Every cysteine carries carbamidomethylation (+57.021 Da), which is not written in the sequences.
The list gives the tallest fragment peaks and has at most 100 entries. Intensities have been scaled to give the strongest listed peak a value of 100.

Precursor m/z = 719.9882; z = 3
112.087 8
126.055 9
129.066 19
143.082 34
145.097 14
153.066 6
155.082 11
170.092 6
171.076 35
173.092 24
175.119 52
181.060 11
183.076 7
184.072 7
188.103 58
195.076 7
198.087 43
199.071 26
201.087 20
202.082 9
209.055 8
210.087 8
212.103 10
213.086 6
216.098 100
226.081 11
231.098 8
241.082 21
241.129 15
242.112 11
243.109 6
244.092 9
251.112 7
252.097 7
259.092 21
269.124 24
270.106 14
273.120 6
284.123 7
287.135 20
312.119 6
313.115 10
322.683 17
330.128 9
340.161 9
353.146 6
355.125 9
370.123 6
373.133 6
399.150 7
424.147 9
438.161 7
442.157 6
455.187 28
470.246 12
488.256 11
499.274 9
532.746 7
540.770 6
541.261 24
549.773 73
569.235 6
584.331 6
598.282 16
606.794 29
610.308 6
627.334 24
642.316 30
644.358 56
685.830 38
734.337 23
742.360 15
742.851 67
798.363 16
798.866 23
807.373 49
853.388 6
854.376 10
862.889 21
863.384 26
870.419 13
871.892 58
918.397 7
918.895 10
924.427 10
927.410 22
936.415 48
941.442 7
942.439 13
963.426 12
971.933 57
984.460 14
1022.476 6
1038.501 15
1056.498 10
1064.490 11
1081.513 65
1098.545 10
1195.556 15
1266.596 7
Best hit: NTAEEENSANPNQDQNARR
Posterior probability: 99%
Alternatives: none found
Mods: none | Formula: C82H132N32O37 | Precursor mass error: -0.2 ppm | Share of listed intensity explained: 80% | Order not fixed by the main ion series: N1-T2, P11-D14, Q15-R18
Peak labels: 112.087 (R-NH3 immonium), 145.097 (TA-CO internal), 155.082 (TA-H2O internal), 173.092 (TA internal), 175.119 (y1+), 183.076 (AE-H2O internal), 184.072 (NS-H2O internal), 188.103 (a2+), 198.087 (b2-H2O+), 199.071 (b2-NH3+), 201.087 (AE internal), 202.082 (NS internal), 212.103 (NP internal), 216.098 (b2+), 226.081 (EN-H2O internal), 231.098 (EE-CO internal), 241.082 (EE-H2O internal), 243.109 (NQ internal), 244.092 (EN internal), 259.092 (EE internal), 269.124 (b3-H2O+), 270.106 (b3-NH3+), 273.120 (NSA internal), 287.135 (b3+), 312.119 (AEE-H2O internal), 322.683 (y5++), 330.128 (AEE internal), 340.161 (PNQ internal), 355.125 (EEN-H2O internal), 373.133 (EEN internal), 399.150 (b4-NH3+), 455.187 (PNQD internal), 470.246 (QNAR internal), 499.274 (y4-NH3+), 540.770 (y9-H2O++), 541.261 (y9-NH3++), 549.773 (y9++), 598.282 (y10-NH3++), 606.794 (y10++), 627.334 (y5-NH3+), 642.316 (y11++), 644.358 (y5+), 685.830 (y12++), 734.337 (y13-NH3++), 742.360 (y6-NH3+), 742.851 (y13++), 798.363 (y14-H2O++), 798.866 (y14-NH3++), 807.373 (y14++), 862.889 (y15-H2O++), 863.384 (y15-NH3++), 870.419 (y7-NH3+), 871.892 (y15++), 927.410 (y16-H2O++), 936.415 (y16++), 963.426 (y17-NH3++), 971.933 (y17++), 984.460 (y8-NH3+), 1081.513 (y9-NH3+), 1098.545 (y9+), 1195.556 (y10-NH3+), 1266.596 (y11-NH3+)

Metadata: Conditions of this sample: run type: standard. Fragmentation was done with HCD. Material: synthetic peptides.